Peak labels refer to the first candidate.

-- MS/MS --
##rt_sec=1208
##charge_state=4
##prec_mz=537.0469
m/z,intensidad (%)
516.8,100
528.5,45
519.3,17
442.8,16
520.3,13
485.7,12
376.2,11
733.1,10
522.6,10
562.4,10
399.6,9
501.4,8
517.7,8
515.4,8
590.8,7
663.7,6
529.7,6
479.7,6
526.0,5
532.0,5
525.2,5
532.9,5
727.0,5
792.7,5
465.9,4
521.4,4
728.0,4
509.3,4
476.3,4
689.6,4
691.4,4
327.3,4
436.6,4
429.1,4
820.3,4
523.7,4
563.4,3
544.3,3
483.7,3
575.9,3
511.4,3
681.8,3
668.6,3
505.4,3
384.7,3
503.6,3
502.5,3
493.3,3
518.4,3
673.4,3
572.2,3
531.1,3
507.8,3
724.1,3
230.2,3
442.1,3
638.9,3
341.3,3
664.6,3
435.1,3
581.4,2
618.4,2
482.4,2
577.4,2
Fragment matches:
376.2 y1 +K[TMT6plex]
562.4 y2 +W
691.4 y3 +E
820.3 y4 +E
733.1 y8++
399.6 b7+++
442.8 b8+++ +E
485.7 b9+++ +E
Shortlist:
#1 [TMT6plex]-AQDHSK[TMT6plex]AEEEWK[TMT6plex] (prob. 99%)
PTMs: a TMT 6/10/11-plex tag on the N-terminus, a TMT 6/10/11-plex tag on K6 and a TMT 6/10/11-plex tag on K12
Molecular formula: C86[13C]12H152N21[15N]3O29
Theoretical neutral mass: 2144.1471 Da
Mass error: +5.3 ppm
Share of listed intensity explained: 16%
Backbone bonds with an ion: 6 of 11
From protein: Nuclear mitotic apparatus protein 1 (Numa1, E9Q7G0)
Protein positions: 1195-1206
Organism: Mus musculus

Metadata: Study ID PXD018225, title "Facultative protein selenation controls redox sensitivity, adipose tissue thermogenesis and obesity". Taxon: Mus musculus. Cleaved with trypsin. Recorded with CID fragmentation (instrument: LTQ Orbitrap Velos). Fragment m/z values are accurate only to about 0.5.